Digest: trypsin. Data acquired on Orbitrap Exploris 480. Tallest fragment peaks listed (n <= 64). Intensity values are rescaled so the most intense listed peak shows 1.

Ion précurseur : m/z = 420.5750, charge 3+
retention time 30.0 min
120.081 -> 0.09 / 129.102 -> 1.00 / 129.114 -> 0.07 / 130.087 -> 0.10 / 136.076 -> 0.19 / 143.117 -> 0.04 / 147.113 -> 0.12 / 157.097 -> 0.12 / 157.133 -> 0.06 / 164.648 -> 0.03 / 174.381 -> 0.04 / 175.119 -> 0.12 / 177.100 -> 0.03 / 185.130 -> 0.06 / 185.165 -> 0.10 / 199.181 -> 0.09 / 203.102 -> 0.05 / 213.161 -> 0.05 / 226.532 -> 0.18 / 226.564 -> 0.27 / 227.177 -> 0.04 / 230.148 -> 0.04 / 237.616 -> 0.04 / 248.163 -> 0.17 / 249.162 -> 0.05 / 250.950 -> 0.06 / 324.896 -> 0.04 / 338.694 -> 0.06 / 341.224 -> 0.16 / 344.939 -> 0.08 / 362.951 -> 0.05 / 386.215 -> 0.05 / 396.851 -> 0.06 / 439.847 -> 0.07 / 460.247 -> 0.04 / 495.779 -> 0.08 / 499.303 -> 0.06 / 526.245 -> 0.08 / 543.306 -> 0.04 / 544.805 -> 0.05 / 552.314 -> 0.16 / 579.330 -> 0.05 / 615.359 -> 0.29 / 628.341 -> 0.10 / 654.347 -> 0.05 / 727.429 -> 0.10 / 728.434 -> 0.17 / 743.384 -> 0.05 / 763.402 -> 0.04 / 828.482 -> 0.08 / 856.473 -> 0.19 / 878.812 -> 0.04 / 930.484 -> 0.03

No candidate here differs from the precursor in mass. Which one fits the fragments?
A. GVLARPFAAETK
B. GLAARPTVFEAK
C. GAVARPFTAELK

A; GVLARPFAAETK. Series b and y, matched ions: 9 for A, 1 for B and 2 for C.

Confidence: 99%
Annotated peaks: 147.113 y1; 248.163 y2; 763.402 y7; 460.247 y8^2; 495.779 y9^2; 552.314 y10^2; 157.097 b2; 341.224 b4; 249.162 b5^2; 130.087 y1-NH3; 230.148 y2-H2O; 543.306 y10-H2O^2; 129.102 a2; 157.133 internal LA-CO; 185.130 internal LA; 185.165 internal VL-CO; 213.161 internal VL; 120.081 F immonium; 129.114 R immonium